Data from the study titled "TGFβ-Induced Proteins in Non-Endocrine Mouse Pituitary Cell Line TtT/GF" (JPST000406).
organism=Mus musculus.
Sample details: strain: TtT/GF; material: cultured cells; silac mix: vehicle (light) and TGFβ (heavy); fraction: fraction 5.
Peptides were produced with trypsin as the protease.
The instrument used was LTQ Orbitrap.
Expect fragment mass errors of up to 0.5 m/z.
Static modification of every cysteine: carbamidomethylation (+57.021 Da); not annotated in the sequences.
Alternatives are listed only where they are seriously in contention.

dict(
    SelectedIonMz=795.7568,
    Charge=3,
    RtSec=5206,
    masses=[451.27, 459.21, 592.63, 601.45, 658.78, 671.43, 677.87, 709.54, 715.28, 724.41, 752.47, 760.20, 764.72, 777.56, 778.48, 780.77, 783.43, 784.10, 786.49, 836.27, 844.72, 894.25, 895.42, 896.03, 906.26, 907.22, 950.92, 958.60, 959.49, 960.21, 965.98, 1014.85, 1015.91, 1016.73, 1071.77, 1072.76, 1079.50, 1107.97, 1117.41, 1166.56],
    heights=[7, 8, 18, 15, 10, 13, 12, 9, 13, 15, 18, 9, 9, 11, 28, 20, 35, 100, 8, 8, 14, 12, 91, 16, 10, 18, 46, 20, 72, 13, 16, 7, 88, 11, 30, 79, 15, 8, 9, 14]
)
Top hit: QLLLQTQLMDQLQHEEVQGK(+6) (prob. 99%)
Modified residues: a heavy SILAC label on K20; Formula: C96[13C]6H171N29O34S; Precursor error: +0.9 ppm; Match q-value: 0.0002; Protein's organism: Mus musculus; Neutral mass: 2384.249 Da
Assignments:
451.27	b4-NH3
601.45	y10(2+)
658.78	y11(2+)
677.87	y17(3+)
724.41	y12(2+)
777.56	b13(2+)
780.77	y13(2+)
844.72	y14(2+)
895.42	y15(2+)
959.49	y16(2+)
965.98	b16-H2O(2+)
1015.91	y17(2+)
1072.76	y18(2+)
1107.97	b19-H2O(2+)
1117.41	b19(2+)
1166.56	b10-H2O